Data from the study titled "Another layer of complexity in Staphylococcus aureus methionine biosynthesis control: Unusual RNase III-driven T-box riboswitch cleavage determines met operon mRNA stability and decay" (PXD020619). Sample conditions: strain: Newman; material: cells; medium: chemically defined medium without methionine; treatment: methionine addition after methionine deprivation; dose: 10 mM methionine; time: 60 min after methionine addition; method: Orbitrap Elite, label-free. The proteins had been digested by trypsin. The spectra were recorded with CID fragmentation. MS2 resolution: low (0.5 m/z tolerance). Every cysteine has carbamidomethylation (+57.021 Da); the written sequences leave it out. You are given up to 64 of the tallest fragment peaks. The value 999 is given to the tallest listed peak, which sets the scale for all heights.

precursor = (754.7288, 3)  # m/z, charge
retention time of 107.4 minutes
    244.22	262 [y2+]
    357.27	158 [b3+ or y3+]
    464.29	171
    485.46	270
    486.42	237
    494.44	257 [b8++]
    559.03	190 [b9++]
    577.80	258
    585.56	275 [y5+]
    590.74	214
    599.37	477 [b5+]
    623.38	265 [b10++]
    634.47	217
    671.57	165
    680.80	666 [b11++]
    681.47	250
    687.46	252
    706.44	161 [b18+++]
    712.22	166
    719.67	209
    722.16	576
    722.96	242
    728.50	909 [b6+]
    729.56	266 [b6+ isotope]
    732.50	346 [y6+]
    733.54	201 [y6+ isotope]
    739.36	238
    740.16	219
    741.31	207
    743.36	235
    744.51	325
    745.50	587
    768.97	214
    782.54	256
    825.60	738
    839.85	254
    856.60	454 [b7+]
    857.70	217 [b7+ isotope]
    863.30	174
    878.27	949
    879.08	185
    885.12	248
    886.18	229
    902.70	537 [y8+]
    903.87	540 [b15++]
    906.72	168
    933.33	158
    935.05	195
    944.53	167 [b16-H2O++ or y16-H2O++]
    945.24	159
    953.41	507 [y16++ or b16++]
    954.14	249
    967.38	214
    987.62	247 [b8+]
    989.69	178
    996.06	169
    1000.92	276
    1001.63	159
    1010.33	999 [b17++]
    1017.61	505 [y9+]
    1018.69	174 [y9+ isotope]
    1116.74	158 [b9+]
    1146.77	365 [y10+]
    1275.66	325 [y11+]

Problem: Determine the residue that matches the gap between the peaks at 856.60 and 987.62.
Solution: Between the peaks lies a gap of 131.02, matching methionine (M), for which the residue mass is 131.04.

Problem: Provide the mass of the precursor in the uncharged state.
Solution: It is 2261.165 Da, since (m/z − 1.00728) × 3 gives that value.

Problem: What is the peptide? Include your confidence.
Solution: RISEIEKMEEDGLFEVLPK - secure

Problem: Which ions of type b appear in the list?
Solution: b5, b6, b7, b8, b9, b10, b11, b15, b17 and b18.